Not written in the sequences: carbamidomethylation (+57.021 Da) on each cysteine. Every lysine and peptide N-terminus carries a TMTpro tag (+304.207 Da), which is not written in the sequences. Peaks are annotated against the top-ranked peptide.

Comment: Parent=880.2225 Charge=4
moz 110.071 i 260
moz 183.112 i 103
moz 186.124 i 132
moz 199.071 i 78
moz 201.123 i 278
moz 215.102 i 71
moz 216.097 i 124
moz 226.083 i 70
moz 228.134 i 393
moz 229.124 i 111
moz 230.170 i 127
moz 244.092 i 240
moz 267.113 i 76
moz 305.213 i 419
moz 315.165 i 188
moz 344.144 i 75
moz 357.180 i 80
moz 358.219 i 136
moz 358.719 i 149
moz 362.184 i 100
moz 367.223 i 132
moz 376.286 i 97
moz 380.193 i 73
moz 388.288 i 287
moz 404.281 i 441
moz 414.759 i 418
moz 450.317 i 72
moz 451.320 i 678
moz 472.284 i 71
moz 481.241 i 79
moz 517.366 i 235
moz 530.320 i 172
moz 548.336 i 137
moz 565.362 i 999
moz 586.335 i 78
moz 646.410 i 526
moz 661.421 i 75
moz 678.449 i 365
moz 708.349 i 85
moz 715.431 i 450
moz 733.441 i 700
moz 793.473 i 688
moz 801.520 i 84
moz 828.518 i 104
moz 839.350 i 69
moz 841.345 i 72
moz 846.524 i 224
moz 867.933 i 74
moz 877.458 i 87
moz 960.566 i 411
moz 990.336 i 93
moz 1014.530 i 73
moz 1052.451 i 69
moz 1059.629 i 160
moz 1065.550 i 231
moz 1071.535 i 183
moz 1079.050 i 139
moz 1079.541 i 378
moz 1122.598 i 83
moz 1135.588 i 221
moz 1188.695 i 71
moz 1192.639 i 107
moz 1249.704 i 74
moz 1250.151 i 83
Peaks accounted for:
110.071,immonium H
183.112,int SI-H2O
201.123,int SI
215.102,int VD
216.097,int NT
226.083,int EN-H2O
228.134,int IN
244.092,int EN
305.213,intact tag
315.165,int SIN
344.144,int EVD
362.184,int LHE-H2O
376.286,a(1)
380.193,int LHE
404.281,b(1)
451.320,y(1)
481.241,int TLHE
517.366,b(2)
548.336,y(2)-NH3
565.362,y(2)
646.410,b(3)
661.421,y(3)-NH3
678.449,y(3)
715.431,b(4)-H2O
733.441,b(4)
793.473,y(4)
828.518,b(5)-H2O
846.524,b(5)
960.566,b(6)
1014.530,b(15)²⁺
1059.629,b(7)
1079.050,b(16)²⁺
1135.588,b(17)²⁺
Interpretation: VLESINVQMDENTLHEILNEVDLNK
Certainty: confident
Mods: only the fixed ones; Molecular formula: C140[13C]14H255N35[15N]4O51S; Mass error: -0.6 ppm; Matched intensity: 70%; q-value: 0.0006; Source protein: Glycerol-3-phosphate dehydrogenase, mitochondrial (GPD2, P43304); Location: 651-675; Taxon: Homo sapiens

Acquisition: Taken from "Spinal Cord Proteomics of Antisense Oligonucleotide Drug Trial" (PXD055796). Sample source (organism): Homo sapiens. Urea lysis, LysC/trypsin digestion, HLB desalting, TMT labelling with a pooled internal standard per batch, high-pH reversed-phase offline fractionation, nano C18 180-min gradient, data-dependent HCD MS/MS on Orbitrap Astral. Sample details: run type: fraction series; material: spinal cord tissue; extract: high-pH reversed-phase peptide fraction; fraction: 87. Peptides were produced with trypsin as the protease. MS2 spectra: HCD, acquired on Orbitrap Astral.